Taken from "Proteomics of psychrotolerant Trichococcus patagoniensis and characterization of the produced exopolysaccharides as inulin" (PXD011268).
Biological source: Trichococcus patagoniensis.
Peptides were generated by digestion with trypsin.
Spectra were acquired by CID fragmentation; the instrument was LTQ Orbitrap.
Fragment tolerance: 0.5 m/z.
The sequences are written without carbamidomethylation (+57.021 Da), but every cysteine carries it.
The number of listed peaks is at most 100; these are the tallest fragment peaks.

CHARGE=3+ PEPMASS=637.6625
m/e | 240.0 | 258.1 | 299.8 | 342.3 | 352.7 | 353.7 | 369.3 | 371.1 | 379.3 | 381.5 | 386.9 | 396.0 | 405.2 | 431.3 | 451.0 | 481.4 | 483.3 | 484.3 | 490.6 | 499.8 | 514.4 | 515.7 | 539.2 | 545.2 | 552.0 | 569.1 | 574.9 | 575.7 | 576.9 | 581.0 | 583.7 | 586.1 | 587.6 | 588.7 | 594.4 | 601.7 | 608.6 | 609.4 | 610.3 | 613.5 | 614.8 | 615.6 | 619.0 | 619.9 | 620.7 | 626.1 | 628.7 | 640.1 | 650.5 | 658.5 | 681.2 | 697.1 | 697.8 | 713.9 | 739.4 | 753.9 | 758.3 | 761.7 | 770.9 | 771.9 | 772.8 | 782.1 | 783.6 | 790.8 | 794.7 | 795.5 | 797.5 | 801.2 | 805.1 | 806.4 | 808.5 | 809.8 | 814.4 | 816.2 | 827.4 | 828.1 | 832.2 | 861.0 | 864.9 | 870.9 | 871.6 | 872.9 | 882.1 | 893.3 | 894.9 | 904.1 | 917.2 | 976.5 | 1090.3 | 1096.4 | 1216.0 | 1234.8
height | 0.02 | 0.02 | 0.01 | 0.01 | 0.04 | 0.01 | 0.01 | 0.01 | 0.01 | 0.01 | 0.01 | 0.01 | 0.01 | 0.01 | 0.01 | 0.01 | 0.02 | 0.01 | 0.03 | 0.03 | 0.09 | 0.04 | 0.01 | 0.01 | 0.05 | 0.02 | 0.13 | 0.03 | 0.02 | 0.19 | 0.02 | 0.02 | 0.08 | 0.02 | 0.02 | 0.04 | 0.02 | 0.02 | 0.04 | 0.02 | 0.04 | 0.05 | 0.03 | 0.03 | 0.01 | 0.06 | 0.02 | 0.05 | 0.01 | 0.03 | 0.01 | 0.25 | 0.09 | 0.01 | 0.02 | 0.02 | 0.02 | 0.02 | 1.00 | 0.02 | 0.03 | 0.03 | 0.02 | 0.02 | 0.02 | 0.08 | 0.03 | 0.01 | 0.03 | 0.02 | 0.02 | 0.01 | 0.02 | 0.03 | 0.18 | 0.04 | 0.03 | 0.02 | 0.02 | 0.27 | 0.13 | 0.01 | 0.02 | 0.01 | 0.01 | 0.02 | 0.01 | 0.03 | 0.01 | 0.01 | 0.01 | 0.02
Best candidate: GLSIFDM(+15.99)VQFVPKEER [99%]
Modifications: oxidation on M7
Formula: C86H135N21O26S
Monoisotopic mass: 1909.9608 Da
Precursor error: +2.6 ppm
Share of listed intensity explained: 50%
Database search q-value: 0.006
Protein: 6-phospho-beta-glucosidase (C8U37_11659, A0A2T5IFU4)
Position in protein: 28-43
Precursor neutral mass: 1909.966 Da
Fragment assignments: y_12 3+ (514.4), y_14 3+ (581.0), y_10 2+ (640.1), y_5 (658.5), y_11 2+ (697.1), y_12 2+ (770.9), b_14-H2O 2+ (795.5), y_13 2+ (827.4), y_14 2+ (870.9)